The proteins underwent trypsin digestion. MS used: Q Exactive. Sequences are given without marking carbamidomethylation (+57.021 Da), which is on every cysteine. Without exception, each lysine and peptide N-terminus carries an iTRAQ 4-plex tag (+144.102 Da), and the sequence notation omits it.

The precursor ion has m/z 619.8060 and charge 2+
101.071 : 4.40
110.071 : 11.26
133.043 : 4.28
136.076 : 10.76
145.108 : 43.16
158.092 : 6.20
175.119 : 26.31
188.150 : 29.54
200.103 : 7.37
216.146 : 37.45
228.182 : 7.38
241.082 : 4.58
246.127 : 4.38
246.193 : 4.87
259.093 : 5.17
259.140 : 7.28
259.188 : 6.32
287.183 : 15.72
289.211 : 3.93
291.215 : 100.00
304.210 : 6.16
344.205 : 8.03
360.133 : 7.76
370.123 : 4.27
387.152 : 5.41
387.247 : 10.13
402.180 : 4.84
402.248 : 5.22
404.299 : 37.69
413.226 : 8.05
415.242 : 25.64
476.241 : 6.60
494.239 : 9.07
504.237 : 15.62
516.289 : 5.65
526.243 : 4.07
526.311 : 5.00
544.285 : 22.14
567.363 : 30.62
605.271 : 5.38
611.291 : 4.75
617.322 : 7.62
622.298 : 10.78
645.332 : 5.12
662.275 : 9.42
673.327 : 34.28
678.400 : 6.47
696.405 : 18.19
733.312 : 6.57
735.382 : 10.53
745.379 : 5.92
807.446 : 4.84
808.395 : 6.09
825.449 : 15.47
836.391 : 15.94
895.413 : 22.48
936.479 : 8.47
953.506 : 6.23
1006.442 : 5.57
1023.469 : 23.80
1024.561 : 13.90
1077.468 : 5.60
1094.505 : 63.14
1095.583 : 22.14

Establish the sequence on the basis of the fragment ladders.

The precursor m/z of 619.8060 at charge 2+ translates to a neutral mass of 1237.597 Da.

y series, read from the C-terminus, beginning at water plus a proton (19.018):
y1 175.119: +156.101 = R
y(n) 494.239: +319.120 = residues not identified by this step
y(n) 622.298: +128.059 = Q
y(n) 735.382: +113.084 = L/I
y(n) 895.413: +160.031 = C(+57.02)
y(n) 1023.469: +128.056 = Q
End of the y ladder to MH+: 215.14 = A with the terminal +144.10

Series: b; read from: N-terminus; start: a proton (1.007):
b1 216.146: +215.139 = A with the terminal +144.10
b2 344.205: +128.059 = Q
b3 504.237: +160.032 = C(+57.02)
b4 617.322: +113.085 = L/I
b5 745.379: +128.057 = Q

The steps fix AQCLQ<319.120>R, where a mass stands for residues that they leave open. I and L are not distinguished.

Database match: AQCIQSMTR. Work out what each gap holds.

SMT accounts for the 319.120 gap (calc. 319.120).
Whole peptide: calculated 1237.603 Da, measured 1237.597.

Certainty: 0.99
What each peak is: 101.071 is imm Q, 133.043 is imm C(cam), 145.108 is cleaved tag, 158.092 is y1-NH3, 175.119 is y1, 188.150 is a1, 216.146 is b1, 259.140 is y2-NH3, 344.205 is b2, 402.180 is internal QCI, 476.241 is a3, 494.239 is y4, 504.237 is b3, 605.271 is y5-NH3, 611.291 is p-NH3++, 617.322 is b4, 622.298 is y5, 735.382 is y6, 745.379 is b5, 895.413 is y7, 1006.442 is y8-NH3, 1023.469 is y8